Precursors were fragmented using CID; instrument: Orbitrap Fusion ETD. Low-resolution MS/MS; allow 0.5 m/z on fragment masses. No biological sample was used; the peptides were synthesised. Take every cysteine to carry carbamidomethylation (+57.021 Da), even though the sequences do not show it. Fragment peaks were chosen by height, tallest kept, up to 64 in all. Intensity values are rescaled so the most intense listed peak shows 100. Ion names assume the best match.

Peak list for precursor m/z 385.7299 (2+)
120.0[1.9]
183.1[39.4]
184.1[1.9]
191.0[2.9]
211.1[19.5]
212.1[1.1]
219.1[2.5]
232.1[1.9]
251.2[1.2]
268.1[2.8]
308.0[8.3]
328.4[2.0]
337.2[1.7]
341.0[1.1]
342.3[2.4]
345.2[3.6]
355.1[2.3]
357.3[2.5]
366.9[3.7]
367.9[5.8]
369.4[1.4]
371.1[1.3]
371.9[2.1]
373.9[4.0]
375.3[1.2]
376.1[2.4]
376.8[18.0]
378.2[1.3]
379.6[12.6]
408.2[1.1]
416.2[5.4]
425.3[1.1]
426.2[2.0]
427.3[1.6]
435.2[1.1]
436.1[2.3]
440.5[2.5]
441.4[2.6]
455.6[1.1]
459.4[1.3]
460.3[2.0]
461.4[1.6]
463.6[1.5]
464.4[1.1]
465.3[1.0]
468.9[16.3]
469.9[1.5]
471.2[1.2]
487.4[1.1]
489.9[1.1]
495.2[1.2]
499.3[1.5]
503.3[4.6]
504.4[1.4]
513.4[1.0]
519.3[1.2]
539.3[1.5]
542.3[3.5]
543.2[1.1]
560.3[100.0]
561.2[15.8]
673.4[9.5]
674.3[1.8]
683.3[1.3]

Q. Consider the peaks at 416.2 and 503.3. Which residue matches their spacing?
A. It works out to 87.1, which fits serine (S) (residue mass 87.0).

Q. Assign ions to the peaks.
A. {"y3 +IGR": 345.2, "y4 +A": 416.2, "y5 +S": 503.3, "y6 +G": 560.3, "y7 +I": 673.4, "b2 +PI": 211.1, "b3 +G": 268.1, "b4 +S": 355.1, "y6-H2O": 542.3, "a2": 183.1, "precursor-H2O++": 376.8, "y5 iso1": 504.4, "y6-H2O iso1": 543.2, "y6 iso1": 561.2, "y7 iso1": 674.3}

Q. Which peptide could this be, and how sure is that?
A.
* PIGSAIGR [0.99]

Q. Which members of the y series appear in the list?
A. y3, y4, y5, y6 and y7.

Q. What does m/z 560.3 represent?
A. m/z 560.3 is identified as y6, representing the last 6 residues (GSAIGR), charge 1+.

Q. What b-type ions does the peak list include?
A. b2, b3 and b4.